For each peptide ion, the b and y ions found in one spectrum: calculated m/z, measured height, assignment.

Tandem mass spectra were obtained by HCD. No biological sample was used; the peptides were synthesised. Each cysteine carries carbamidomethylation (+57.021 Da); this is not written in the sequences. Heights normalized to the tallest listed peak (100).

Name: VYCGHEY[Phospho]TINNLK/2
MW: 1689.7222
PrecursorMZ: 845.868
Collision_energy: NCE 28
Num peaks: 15
147.113 22 y1
374.240 17 y3
606.276 11 y9^2
634.787 14 y10^2
714.802 100 y11^2
716.274 14 b11^2
772.816 16 b12^2
796.334 57 y12^2
945.444 12 y7
1074.487 17 y8
1090.370 16 b8
1203.454 15 b9
1268.567 14 y10
1317.497 38 b10
1431.540 17 b11

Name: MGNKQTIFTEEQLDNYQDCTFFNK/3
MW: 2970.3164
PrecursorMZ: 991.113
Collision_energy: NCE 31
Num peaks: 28
147.113 35 y1
189.069 8 b2
261.156 100 y2
303.112 17 b3
387.202 7 b7^2
408.224 98 y3
431.207 17 b4
511.260 10 b9^2
555.293 58 y4
559.266 47 b5
575.782 18 b10^2
640.303 14 b11^2
656.340 37 y5
660.313 38 b6
704.332 10 b12^2
773.397 85 b7
816.371 58 y6
920.466 42 b8
931.398 76 y7
1021.514 23 b9
1059.456 46 y8
1150.556 13 b10
1222.520 34 y9
1279.599 17 b11
1336.563 32 y10
1407.657 8 b12
1451.590 55 y11
1564.674 17 y12

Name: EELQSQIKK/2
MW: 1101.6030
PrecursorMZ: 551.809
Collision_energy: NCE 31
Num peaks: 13
147.113 27 y1
259.092 54 b2
275.208 33 y2
366.224 7 y6^2
372.177 8 b3
388.292 15 y3
422.766 35 y7^2
487.287 8 y8^2
516.350 9 y4
603.382 100 y5
731.441 64 y6
844.525 72 y7
973.568 6 y8

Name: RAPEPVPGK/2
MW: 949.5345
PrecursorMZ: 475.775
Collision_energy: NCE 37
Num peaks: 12
147.113 29 y1
204.134 43 y2
227.624 2 b4^2
228.146 3 b2
276.150 4 b5^2
301.187 100 y3
325.198 2 b3
454.241 64 b4
497.308 2 y5
551.294 14 b5
650.362 65 b6
804.436 5 b8

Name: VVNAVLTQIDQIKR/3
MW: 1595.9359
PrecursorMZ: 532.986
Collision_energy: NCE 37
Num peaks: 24
175.119 44 y1
199.144 64 b2
303.214 17 y2
313.187 27 b3
330.195 3 y5^2
384.224 19 b4
386.737 4 y6^2
416.298 11 y3
450.767 10 y7^2
483.293 3 b5
501.291 41 y8^2
544.357 62 y4
557.833 30 y9^2
607.367 13 y10^2
642.885 6 y11^2
659.383 66 y5
699.907 7 y12^2
749.441 1 y13^2
772.468 67 y6
900.526 56 y7
1001.574 100 y8
1114.658 84 y9
1213.726 15 y10
1284.763 2 y11

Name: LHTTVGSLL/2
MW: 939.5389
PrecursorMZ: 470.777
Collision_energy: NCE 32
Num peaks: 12
132.102 68 y1
245.186 20 y2
251.150 30 b2
352.198 13 b3
405.229 3 b8^2
414.235 100 y8^2
453.246 10 b4
552.314 13 b5
609.336 14 b6
696.367 38 b7
809.452 8 b8
827.462 9 y8

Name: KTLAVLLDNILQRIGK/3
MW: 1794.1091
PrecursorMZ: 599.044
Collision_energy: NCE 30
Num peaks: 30
147.113 9 y1
204.134 17 y2
230.150 9 b2
301.193 14 y5^2
343.234 7 b3
357.735 17 y6^2
414.271 19 b4
427.771 9 b8^2
471.298 12 y8^2
473.319 13 y4
484.792 13 b9^2
513.340 16 b5
585.354 20 y10^2
601.378 67 y5
626.424 29 b6
641.896 16 y11^2
691.430 22 y12^2
714.462 100 y6
726.948 39 y13^2
739.508 10 b7
783.490 88 y14^2
825.009 13 b15^2
827.546 19 y7
834.014 62 y15^2
854.535 26 b8
941.589 14 y8
968.578 35 b9
1056.616 26 y9
1169.700 12 y10
1282.784 10 y11

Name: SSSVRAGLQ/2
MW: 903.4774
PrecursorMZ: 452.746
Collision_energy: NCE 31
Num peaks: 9
147.076 76 y1
175.071 21 b2
260.160 6 y2
544.320 19 y5
643.389 23 y6
645.331 18 b7
730.421 100 y7
758.416 25 b8
817.453 11 y8

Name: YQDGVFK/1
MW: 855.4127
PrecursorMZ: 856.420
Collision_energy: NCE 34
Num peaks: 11
147.113 38 y1
292.129 93 b2
294.181 100 y2
393.250 18 y3
407.156 31 b3
450.271 77 y4
464.178 45 b4
563.246 20 b5
565.298 57 y5
693.357 13 y6
710.314 6 b6

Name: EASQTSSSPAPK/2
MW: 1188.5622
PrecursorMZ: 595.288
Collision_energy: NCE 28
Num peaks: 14
147.113 8 y1
201.087 17 b2
244.166 39 y2
288.119 3 b3
412.255 23 y4
416.178 3 b4
451.733 8 y9^2
495.249 12 y10^2
499.287 16 y5
517.225 4 b5
673.352 78 y7
774.399 100 y8
902.458 19 y9
989.490 28 y10

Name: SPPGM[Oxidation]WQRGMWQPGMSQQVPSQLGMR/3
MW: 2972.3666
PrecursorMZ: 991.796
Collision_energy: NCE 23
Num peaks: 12
185.092 30 b2
729.824 30 b12^2
758.374 80 y14^2
788.408 100 y7
822.403 10 y15^2
887.477 20 y8
1015.535 20 y9
1093.490 20 b19^2
1230.626 20 y11
1395.148 20 y24^2
1458.641 20 b12
1515.741 30 y14

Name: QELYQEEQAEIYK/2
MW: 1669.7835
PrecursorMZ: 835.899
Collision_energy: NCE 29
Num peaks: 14
147.113 31 y1
258.108 100 b2
310.176 65 y2
371.193 51 b3
423.260 30 y3
534.256 11 b4
552.303 19 y4
623.340 35 y5
751.398 31 y6
880.441 44 y7
1009.484 69 y8
1137.542 70 y9
1300.606 67 y10
1413.690 54 y11

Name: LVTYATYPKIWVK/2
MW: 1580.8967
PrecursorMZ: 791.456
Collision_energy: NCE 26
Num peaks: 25
147.113 25 y1
213.160 37 b2
246.181 13 y2
314.207 25 b3
432.261 14 y3
477.271 4 b4
517.805 2 y8^2
545.345 5 y4
548.308 8 b5
553.324 10 y9^2
634.856 25 y10^2
649.356 5 b6
668.869 2 b11^2
685.379 100 y11^2
734.914 13 y12^2
770.492 44 y6
812.419 2 b7
933.556 23 y7
1034.603 44 y8
1105.641 40 y9
1150.651 7 b10
1268.704 15 y10
1336.730 6 b11
1369.751 28 y11
1435.798 5 b12